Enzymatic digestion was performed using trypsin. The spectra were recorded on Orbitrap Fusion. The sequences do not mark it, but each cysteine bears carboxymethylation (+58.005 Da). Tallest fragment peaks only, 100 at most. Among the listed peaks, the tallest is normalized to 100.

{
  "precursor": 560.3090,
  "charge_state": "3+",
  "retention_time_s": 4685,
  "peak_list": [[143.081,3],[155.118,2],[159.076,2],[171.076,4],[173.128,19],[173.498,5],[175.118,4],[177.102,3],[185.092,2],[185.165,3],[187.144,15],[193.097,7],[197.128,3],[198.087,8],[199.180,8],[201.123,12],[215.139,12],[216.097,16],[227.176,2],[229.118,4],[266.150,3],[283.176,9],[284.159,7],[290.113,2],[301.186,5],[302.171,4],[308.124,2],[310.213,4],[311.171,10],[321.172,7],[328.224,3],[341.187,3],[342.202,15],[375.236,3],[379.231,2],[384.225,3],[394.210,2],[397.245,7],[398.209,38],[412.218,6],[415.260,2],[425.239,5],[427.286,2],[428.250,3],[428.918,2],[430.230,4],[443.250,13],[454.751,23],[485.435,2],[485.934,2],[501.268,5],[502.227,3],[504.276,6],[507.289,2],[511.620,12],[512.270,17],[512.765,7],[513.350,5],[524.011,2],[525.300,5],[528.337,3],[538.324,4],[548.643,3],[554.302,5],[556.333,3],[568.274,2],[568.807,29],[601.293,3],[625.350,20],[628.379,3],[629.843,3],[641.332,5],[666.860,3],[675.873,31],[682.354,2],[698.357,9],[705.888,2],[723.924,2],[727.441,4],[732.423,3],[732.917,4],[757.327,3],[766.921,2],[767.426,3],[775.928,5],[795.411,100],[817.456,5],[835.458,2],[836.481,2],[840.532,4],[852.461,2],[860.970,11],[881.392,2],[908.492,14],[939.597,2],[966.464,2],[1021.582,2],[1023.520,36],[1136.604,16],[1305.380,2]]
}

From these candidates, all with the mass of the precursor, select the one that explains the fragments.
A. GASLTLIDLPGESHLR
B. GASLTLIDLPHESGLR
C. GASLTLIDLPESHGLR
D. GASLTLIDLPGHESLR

The peptide is GASLTLIDLPGHESLR (D). Ion matches (b and y): 18 for A, 16 for B, 16 for C and 20 for D.

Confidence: near certain
What each peak is:
175.12  y1
375.24  y3
504.28  y4
641.33  y5
321.17  y5^2+
698.36  y6
795.41  y7
398.21  y7^2+
908.49  y8
454.75  y8^2+
1023.52  y9
512.27  y9^2+
1136.60  y10
568.81  y10^2+
625.35  y11^2+
675.87  y12^2+
732.42  y13^2+
775.93  y14^2+
216.10  b3
430.23  b5
666.86  y12-18^2+
766.92  y14-18^2+
767.43  y14-17^2+
198.09  b3-18
311.17  b4-18
412.22  b5-18
525.30  b6-18
554.30  p-18^3+
159.08  internal AS
173.13  internal SL-28
187.14  internal LT-28
197.13  internal LT-18
199.18  internal LI-28
201.12  internal SL
215.14  internal LT
227.18  internal LI
229.12  internal ID
284.16  internal SLT-18
302.17  internal SLT
310.21  internal LTL-18
328.22  internal LTL
342.20  internal LID
443.25  internal TLID